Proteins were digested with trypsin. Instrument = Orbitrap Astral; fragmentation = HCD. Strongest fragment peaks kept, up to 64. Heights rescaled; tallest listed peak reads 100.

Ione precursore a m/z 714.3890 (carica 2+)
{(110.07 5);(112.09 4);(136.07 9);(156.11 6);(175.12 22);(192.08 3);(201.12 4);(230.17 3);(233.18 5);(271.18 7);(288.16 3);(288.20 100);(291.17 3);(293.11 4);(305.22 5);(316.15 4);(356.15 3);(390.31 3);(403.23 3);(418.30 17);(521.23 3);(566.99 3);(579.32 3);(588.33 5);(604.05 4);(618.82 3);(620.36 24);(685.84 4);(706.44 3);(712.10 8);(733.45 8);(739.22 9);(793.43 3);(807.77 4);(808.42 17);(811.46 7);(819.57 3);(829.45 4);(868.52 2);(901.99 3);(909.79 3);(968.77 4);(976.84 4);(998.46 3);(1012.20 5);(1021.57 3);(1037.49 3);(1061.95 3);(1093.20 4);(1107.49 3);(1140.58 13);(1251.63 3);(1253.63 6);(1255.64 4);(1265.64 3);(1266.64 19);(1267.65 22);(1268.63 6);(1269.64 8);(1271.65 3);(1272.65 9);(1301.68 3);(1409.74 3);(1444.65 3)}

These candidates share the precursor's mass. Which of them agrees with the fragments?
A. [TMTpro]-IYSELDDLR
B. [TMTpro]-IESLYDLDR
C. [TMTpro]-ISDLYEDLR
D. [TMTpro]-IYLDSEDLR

C; [TMTpro]-ISDLYEDLR.

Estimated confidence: secure
Assignments:
288.20 → y2
620.36 → b3
175.12 → y1
808.42 → y6
418.30 → b1
1140.58 → b7
136.07 → immonium Y
733.45 → b4
271.18 → y2-NH3
305.22 → cleaved tag
112.09 → immonium R-NH3
293.11 → int(YE)
316.15 → int(SDL)
403.23 → y3
390.31 → a1
521.23 → int(DLYE)